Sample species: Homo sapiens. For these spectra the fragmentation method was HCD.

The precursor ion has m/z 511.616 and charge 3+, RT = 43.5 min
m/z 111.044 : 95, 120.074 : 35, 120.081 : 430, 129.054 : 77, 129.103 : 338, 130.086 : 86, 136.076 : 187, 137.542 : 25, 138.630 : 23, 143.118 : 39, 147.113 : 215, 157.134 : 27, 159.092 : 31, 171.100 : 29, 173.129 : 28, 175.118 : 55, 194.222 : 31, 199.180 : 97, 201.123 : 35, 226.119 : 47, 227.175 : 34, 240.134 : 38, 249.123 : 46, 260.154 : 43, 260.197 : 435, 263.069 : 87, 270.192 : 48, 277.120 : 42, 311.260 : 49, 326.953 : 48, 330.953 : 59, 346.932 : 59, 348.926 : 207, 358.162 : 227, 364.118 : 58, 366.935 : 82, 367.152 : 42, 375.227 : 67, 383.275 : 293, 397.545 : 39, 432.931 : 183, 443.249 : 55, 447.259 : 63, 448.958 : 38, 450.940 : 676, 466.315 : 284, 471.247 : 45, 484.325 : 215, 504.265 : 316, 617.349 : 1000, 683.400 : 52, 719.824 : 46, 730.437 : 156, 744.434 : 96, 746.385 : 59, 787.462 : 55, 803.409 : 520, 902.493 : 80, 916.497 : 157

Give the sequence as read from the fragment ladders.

Precursor m/z = 511.616, charge = 3+, neutral mass = 1531.826 Da.

y ions in order from the C-terminus, measured from water plus a proton (19.018):
y1 147.113: +128.095 = K
y2 260.197: +113.084 = L/I
y3 375.227: +115.030 = D
y4 504.265: +129.038 = E
y5 617.349: +113.084 = L/I
y6 730.437: +113.088 = L/I
y7 787.462: +57.025 = G
y8 902.493: +115.031 = D
Difference between MH+ and the last y ion: 630.34 = an unassigned stretch

b series, reading in from the N-terminus, initial value a proton (1.007):
b2 270.192: +269.185 = perhaps L/I + R (order unknown)
b3 383.275: +113.083 = L/I
b4 484.325: +101.050 = T
b6 746.385: +262.060 = perhaps D + M(+15.99) (order unknown)
b7 803.409: +57.024 = G
b8 916.497: +113.088 = L/I

Across the two ladders, b 484.325 to the complement of y 902.493: 147.02 = M(+15.99)

Reading, N- to C-terminus: (269.185 Da)LTM(ox)DGLLEDLK (unresolved stretches are given as masses). L is written for L/I.

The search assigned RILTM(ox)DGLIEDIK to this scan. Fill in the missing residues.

The gap of 269.185 is RI, calculated 269.185.
Whole peptide: calculated 1531.828 Da, measured 1531.826.

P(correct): 99%
Fragment annotation: {"y(1)-18": 129.103, "y(1)-17": 130.086, "y(1)": 147.113, "int(IL-28)": 199.180, "int(IL)": 227.175, "y(2)": 260.197, "int(M(ox)D)": 263.069, "b(2)": 270.192, "int(IED)": 358.162, "int(TM(ox)D)": 364.118, "y(3)": 375.227, "b(3)": 383.275, "b(4)-18": 466.315, "int(LIED)": 471.247, "b(4)": 484.325, "y(4)": 504.265, "y(5)": 617.349, "y(6)": 730.437, "b(6)": 746.385, "y(7)": 787.462, "b(7)": 803.409, "y(8)": 902.493, "b(8)": 916.497}